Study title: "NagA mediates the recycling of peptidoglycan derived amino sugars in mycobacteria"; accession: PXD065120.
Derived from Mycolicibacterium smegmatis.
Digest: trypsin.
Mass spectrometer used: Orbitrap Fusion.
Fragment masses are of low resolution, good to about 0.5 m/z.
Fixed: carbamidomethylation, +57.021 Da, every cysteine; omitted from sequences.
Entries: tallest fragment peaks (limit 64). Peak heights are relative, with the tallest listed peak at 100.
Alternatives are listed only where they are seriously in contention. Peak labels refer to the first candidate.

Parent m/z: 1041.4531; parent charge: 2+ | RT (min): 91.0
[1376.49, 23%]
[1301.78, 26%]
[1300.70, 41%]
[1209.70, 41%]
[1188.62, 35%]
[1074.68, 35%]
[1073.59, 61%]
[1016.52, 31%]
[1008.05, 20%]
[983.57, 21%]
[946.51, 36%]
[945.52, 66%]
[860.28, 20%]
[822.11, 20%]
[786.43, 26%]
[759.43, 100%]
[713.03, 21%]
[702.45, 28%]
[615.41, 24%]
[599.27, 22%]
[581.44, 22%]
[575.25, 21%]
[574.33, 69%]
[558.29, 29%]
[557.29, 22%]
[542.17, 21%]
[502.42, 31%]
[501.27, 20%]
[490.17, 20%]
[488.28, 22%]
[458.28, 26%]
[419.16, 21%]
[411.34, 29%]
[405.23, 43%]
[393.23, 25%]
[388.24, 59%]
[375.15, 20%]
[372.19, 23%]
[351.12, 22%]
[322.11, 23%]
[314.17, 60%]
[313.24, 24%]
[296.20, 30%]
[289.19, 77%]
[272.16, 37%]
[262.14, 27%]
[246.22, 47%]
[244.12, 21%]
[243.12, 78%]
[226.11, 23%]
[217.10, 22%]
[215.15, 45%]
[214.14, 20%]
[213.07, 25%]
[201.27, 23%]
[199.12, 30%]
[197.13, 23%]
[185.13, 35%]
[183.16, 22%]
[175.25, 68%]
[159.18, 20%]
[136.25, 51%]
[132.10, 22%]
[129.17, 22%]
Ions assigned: y1 +R = 175.25; y2 +N = 289.19; y3 +V = 388.24; y4 +W = 574.33; y5 +Q = 702.45; y6 +G = 759.43; y7 +W = 945.52; y8 +A = 1016.52; y9 +G = 1073.59; y10 +D = 1188.62; b2 +EI = 243.12; b3 +A = 314.17; b5 +M(ox)N = 575.25; y2-NH3 = 272.16; b2-NH3 = 226.11; b3-H2O = 296.20; b5-NH3 = 558.29; a2 = 215.15; b5-H2O or y4-NH3 = 557.29; immonium W = 159.18; y7 iso1 = 946.51; y9 iso1 = 1074.68
Candidate: EIAM(ox)NMGMDGAWGQWVNR
Certainty: 70%
Also possible: EIAMNM(ox)GMDGAWGQWVNR (confidence 25%)
The doubt is over which residue is modified.
Protein: Acyl-acyl-carrier protein desaturase DesA1 (des, I7FL78)
Taxon: Mycolicibacterium smegmatis
Neutral mass: 2080.892 Da